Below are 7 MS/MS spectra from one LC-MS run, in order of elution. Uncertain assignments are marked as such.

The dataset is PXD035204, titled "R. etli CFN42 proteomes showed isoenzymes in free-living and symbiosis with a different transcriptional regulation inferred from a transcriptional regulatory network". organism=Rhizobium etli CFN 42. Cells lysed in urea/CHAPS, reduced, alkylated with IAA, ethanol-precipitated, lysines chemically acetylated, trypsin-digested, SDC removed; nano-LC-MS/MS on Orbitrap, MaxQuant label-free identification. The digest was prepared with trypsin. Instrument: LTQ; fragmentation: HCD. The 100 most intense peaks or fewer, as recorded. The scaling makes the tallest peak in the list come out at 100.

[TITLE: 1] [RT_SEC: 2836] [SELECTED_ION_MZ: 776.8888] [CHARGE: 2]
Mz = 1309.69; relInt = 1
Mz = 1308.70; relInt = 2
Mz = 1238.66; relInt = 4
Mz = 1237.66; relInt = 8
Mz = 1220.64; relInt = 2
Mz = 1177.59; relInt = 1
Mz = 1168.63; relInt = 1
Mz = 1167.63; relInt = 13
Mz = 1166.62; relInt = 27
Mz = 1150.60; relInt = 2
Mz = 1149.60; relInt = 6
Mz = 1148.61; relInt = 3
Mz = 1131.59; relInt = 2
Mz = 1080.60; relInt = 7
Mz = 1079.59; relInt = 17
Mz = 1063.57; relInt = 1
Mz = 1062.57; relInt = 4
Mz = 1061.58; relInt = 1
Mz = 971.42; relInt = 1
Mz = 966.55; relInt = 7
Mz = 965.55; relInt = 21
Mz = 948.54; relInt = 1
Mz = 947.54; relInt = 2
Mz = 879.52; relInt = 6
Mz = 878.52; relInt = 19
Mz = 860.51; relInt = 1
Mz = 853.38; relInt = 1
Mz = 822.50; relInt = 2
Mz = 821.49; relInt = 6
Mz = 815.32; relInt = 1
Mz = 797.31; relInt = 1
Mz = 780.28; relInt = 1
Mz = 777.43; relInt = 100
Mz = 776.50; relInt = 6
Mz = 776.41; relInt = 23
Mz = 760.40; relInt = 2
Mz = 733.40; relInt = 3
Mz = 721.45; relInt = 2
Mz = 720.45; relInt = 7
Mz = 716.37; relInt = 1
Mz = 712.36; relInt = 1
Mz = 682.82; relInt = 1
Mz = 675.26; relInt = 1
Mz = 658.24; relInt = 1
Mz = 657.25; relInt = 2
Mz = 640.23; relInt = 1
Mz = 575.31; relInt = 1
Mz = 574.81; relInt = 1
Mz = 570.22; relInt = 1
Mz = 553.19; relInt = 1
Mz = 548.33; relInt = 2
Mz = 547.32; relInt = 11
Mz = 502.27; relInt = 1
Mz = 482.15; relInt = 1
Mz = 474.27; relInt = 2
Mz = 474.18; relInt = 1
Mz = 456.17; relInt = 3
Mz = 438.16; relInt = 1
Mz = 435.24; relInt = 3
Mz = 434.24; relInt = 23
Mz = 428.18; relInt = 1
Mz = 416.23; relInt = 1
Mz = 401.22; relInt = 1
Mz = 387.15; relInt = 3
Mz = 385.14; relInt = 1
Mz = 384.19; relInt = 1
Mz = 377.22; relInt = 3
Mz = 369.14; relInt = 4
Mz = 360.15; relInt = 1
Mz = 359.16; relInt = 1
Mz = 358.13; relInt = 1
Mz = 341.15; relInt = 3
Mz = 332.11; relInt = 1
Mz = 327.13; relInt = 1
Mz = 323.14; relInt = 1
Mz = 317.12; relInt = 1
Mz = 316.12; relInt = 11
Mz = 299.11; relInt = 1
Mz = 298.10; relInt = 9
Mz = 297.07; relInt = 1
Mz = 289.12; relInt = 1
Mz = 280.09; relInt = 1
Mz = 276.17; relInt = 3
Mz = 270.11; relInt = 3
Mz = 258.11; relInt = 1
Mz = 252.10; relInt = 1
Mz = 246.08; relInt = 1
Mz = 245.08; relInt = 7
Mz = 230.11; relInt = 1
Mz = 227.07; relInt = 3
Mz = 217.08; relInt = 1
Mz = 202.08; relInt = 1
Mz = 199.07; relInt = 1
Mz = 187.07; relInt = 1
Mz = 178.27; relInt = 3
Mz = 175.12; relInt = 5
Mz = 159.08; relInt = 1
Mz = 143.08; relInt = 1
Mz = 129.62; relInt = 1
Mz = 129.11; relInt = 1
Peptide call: no reliable match

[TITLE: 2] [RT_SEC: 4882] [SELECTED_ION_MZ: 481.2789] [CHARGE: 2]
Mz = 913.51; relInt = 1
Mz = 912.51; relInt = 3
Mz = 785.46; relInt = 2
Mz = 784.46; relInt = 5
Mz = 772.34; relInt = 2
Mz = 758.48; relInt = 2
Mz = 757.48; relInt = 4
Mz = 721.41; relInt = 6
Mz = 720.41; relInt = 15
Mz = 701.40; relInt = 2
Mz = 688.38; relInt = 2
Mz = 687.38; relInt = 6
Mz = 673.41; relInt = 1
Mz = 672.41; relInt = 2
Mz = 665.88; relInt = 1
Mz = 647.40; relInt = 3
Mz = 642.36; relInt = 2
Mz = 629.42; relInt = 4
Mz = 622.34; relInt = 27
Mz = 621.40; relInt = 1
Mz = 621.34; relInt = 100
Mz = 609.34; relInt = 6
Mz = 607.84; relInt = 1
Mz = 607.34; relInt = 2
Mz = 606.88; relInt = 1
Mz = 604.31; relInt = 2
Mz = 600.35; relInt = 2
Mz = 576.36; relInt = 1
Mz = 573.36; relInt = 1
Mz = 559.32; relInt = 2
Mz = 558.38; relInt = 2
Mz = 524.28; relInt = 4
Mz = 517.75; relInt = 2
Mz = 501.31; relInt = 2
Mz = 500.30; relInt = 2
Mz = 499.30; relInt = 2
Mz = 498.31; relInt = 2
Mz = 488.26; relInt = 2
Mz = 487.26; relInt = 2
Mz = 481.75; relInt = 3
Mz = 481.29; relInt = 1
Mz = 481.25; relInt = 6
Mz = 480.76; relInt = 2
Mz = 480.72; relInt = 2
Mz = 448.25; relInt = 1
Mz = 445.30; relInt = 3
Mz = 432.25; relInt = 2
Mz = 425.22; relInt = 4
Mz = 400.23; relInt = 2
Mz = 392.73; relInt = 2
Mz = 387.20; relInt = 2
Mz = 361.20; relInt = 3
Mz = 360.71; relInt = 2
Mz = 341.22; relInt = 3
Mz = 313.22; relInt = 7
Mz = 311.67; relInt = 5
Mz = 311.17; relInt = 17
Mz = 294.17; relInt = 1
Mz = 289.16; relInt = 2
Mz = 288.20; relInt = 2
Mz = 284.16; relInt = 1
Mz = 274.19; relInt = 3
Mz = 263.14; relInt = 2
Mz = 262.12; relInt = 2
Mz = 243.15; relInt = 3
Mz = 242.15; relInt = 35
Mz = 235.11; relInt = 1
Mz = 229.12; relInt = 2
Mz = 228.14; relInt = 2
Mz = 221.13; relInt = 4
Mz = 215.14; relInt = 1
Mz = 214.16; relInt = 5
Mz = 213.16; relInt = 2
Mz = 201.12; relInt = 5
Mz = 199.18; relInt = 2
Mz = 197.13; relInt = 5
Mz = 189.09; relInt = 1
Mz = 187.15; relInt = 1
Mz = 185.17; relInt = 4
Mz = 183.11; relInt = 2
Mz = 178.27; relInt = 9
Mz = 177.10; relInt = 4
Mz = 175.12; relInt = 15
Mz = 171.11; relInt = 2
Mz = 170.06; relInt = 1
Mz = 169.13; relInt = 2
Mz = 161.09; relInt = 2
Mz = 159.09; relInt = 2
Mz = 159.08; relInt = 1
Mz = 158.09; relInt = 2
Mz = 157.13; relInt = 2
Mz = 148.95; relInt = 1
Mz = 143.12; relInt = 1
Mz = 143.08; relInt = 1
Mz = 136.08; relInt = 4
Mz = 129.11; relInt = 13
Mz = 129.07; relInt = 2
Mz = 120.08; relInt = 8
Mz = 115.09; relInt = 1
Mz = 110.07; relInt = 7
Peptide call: unknown

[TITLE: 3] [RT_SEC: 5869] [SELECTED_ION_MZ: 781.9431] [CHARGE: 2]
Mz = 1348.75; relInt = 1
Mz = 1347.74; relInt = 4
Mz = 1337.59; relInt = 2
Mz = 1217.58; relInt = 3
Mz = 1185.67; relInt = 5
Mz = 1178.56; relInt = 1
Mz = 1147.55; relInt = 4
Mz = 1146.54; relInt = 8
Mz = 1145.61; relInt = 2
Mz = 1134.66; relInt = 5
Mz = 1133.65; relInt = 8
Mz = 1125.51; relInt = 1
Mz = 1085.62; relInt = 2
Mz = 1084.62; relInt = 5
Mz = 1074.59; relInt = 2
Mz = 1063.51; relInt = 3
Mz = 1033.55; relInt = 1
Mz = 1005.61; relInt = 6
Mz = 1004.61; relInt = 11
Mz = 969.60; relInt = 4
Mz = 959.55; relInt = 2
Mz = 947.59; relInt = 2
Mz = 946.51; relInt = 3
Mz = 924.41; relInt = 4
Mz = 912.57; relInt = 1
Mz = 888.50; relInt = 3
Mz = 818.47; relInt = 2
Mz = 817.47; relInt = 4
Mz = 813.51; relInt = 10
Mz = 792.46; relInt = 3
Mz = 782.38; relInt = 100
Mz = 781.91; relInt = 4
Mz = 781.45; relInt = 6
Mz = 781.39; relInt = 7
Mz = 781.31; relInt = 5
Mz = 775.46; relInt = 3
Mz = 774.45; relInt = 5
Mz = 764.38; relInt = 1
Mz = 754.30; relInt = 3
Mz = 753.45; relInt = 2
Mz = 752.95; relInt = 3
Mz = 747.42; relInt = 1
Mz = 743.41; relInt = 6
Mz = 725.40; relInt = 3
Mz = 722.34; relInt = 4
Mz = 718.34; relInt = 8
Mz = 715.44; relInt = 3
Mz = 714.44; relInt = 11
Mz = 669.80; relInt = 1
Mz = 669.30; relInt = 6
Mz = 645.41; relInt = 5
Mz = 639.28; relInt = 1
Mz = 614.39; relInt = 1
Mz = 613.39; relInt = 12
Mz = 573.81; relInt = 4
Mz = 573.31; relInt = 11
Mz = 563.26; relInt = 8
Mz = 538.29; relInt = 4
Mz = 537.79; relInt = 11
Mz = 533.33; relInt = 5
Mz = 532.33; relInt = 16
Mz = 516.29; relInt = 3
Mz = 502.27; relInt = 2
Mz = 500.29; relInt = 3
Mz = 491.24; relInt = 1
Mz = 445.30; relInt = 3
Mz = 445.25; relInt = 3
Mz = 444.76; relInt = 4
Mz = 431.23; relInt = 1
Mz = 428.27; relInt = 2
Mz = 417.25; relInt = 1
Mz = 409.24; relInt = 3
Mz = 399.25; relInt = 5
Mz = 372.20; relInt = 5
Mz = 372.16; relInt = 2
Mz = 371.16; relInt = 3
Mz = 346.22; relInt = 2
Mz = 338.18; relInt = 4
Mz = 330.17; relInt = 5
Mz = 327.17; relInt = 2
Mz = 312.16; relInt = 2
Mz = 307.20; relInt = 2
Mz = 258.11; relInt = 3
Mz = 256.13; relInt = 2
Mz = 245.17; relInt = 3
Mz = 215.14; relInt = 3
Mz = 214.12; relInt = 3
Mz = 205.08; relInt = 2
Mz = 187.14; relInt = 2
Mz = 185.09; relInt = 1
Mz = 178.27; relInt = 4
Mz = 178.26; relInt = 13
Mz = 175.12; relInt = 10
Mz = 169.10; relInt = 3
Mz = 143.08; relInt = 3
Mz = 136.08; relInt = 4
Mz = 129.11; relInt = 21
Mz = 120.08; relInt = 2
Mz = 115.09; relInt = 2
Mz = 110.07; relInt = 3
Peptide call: none found

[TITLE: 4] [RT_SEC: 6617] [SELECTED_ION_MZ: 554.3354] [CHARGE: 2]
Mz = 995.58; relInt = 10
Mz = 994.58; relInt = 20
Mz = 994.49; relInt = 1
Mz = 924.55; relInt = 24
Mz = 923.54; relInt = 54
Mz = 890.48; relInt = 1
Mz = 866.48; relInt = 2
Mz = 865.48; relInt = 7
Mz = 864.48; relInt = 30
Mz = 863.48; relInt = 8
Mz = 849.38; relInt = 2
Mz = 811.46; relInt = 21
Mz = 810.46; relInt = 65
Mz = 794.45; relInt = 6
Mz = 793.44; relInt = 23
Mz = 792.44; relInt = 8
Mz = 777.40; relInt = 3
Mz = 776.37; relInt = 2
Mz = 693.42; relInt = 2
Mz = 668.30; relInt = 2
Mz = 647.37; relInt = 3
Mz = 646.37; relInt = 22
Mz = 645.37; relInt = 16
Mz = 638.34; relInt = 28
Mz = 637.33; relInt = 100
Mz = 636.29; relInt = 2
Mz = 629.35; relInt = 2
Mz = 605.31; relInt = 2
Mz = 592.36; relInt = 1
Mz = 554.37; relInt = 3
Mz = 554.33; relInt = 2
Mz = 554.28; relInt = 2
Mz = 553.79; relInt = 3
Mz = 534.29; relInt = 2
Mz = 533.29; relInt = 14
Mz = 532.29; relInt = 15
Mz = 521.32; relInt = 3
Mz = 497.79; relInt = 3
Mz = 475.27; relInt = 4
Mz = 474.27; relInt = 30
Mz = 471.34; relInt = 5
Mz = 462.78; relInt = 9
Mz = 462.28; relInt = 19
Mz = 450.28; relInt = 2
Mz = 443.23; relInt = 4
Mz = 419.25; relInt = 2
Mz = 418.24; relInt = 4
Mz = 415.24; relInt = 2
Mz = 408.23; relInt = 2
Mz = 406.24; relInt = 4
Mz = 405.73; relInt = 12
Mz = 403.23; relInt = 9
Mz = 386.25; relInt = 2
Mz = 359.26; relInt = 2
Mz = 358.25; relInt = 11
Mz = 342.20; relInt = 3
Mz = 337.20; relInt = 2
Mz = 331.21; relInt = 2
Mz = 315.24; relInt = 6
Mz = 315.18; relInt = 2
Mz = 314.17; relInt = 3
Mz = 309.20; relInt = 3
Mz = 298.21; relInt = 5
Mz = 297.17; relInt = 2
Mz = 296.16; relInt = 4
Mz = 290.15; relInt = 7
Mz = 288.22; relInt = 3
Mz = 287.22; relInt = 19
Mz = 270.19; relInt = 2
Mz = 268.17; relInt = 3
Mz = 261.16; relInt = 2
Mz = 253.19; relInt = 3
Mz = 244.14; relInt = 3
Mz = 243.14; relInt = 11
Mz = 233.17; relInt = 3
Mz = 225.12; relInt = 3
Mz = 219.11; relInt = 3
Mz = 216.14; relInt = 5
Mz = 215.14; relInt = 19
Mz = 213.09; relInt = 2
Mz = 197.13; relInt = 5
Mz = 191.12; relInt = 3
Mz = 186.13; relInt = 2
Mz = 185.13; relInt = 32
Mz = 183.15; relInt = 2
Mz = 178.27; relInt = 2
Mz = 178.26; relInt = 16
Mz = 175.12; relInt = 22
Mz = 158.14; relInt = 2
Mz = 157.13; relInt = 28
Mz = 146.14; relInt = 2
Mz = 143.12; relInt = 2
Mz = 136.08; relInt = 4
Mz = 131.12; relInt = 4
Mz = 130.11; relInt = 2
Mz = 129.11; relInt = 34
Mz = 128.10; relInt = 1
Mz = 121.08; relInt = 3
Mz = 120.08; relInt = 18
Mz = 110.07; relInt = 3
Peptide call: none found
Seems to contain ions of: ELAFLNSGVR, 2+, precursor 553.31. Ions: 175.12 [y1]; 243.14 [b2]; 314.17 [b3]; 331.21 [y3]; 418.24 [y4]; 532.29 [y5]; 645.37 [y6]; 863.48 [y8]

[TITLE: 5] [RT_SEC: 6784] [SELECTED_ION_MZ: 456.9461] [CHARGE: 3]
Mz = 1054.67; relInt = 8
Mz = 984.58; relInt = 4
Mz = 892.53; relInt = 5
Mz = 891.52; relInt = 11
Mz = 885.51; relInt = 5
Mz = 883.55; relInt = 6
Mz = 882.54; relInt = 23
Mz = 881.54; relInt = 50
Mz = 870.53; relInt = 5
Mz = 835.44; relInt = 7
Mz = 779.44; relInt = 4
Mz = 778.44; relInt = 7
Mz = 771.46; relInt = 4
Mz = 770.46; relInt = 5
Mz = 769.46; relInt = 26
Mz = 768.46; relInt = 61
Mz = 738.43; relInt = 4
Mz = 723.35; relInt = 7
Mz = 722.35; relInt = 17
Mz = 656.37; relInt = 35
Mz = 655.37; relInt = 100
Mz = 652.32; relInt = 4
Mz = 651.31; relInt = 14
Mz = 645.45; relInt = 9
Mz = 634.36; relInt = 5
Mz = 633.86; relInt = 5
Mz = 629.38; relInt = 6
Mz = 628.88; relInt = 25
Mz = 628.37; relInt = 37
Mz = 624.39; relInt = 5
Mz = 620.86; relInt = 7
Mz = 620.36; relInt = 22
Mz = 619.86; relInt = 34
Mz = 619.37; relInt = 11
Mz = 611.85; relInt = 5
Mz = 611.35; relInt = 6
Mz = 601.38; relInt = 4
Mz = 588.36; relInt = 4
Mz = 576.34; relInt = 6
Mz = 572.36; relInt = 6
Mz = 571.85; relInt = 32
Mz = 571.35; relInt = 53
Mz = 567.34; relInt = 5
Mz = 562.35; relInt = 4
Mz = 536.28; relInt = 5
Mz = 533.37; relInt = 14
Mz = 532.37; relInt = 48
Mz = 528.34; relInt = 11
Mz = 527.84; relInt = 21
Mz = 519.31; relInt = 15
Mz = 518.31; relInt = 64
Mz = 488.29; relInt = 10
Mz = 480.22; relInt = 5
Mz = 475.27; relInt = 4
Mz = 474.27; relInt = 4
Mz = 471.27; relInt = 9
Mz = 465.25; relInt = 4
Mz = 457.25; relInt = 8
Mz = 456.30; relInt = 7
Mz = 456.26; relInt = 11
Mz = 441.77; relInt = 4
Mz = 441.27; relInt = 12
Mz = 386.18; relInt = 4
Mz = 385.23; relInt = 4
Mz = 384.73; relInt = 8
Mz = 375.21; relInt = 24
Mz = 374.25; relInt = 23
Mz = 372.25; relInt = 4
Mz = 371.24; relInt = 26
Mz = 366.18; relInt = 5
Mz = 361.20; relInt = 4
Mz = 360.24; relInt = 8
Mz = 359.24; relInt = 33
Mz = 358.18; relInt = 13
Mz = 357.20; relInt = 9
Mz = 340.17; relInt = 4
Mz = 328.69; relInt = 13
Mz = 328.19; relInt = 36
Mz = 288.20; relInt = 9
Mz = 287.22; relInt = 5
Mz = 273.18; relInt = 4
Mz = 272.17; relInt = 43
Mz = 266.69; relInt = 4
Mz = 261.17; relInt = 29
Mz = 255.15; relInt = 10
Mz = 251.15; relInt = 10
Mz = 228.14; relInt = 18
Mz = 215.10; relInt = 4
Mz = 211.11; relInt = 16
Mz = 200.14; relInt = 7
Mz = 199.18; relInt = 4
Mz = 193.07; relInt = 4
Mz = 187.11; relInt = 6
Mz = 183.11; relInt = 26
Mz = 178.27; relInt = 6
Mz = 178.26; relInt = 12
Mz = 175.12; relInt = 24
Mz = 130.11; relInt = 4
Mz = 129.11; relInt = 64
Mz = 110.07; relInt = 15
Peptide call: not identified

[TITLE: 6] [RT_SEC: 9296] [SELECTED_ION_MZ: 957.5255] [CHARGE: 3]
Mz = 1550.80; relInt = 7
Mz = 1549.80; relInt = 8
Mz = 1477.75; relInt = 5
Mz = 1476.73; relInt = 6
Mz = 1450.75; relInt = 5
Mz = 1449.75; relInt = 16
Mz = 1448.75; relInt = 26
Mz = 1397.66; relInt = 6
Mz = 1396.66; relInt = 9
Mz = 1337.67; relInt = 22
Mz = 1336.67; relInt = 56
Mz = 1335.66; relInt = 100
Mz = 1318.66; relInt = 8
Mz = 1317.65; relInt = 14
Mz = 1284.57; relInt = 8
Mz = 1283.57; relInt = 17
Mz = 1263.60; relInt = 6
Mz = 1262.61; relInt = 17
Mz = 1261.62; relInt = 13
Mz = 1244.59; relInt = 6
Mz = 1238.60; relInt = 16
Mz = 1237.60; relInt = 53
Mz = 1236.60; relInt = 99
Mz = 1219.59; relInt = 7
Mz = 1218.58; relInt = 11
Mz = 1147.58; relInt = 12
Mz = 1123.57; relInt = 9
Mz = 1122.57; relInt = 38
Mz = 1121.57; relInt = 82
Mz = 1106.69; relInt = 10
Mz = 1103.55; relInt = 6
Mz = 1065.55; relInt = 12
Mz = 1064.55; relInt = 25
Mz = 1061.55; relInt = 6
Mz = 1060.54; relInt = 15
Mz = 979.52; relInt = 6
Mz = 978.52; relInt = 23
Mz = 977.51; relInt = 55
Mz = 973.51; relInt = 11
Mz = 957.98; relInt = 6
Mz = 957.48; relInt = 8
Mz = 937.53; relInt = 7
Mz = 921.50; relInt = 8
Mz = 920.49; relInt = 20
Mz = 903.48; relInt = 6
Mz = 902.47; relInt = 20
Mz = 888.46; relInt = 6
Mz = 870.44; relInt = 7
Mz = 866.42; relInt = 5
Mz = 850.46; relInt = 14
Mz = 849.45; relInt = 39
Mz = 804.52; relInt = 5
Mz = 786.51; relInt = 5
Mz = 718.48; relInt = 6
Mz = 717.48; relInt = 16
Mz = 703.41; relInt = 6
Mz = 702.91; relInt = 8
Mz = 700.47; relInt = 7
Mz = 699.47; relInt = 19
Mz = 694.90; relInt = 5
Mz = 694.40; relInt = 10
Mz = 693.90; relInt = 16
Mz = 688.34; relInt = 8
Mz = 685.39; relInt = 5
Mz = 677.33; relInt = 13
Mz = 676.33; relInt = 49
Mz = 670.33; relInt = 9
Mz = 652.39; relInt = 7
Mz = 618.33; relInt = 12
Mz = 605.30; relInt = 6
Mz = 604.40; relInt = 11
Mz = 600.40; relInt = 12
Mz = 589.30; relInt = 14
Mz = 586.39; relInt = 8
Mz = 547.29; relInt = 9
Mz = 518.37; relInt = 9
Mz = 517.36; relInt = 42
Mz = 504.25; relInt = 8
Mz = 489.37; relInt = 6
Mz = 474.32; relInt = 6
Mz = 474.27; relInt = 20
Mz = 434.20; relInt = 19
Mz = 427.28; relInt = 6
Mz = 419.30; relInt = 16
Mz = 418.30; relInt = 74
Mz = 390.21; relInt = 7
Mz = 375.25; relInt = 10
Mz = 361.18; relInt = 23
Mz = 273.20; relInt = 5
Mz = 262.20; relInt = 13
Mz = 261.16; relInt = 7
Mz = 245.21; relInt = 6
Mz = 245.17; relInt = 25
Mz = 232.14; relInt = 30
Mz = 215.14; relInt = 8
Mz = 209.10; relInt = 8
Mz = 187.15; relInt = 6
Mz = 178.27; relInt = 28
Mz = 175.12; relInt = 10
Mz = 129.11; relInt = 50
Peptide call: none found

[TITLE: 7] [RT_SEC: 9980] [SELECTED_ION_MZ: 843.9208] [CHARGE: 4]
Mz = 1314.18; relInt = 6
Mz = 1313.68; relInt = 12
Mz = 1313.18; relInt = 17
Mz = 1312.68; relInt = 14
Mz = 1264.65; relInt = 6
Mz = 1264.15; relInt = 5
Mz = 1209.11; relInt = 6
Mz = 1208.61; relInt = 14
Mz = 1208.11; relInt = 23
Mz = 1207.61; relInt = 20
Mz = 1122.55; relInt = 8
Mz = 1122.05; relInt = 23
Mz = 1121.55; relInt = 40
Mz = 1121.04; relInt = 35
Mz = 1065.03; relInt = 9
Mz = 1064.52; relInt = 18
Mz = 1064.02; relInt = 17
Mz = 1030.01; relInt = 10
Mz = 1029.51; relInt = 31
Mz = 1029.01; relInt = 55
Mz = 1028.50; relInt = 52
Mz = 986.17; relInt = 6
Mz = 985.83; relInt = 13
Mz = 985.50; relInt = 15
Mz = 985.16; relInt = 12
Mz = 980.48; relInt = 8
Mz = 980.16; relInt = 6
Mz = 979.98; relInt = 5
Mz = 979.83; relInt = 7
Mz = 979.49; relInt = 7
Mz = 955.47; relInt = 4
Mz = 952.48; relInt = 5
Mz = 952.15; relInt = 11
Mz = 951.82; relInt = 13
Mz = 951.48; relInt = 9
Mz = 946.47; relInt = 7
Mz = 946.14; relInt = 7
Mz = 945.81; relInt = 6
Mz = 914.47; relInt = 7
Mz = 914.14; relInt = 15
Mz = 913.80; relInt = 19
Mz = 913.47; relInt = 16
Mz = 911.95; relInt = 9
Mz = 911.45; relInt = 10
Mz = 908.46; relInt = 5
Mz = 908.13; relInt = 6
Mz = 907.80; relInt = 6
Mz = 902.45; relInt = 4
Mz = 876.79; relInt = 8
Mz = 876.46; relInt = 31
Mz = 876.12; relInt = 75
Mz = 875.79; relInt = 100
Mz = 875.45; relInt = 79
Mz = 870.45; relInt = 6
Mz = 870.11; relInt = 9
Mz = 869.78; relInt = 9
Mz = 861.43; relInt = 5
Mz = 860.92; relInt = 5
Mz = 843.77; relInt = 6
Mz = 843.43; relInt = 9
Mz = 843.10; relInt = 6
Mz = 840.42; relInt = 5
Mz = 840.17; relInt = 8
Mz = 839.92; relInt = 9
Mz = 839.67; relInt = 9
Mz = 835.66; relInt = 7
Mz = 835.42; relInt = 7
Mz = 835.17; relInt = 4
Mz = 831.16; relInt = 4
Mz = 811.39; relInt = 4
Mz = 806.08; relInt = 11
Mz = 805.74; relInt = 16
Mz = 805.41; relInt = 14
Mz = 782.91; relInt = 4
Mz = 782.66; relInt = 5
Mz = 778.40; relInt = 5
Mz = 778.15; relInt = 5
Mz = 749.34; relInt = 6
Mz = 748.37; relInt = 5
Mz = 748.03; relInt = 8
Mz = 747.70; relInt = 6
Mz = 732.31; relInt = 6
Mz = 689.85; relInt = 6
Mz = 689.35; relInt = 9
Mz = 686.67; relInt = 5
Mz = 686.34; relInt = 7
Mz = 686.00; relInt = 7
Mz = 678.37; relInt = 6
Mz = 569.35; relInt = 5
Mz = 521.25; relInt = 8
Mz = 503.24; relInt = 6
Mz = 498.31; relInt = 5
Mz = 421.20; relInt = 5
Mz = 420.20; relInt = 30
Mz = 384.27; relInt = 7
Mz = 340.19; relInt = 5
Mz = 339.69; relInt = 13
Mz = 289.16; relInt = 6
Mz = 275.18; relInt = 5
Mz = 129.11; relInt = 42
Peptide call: no confident match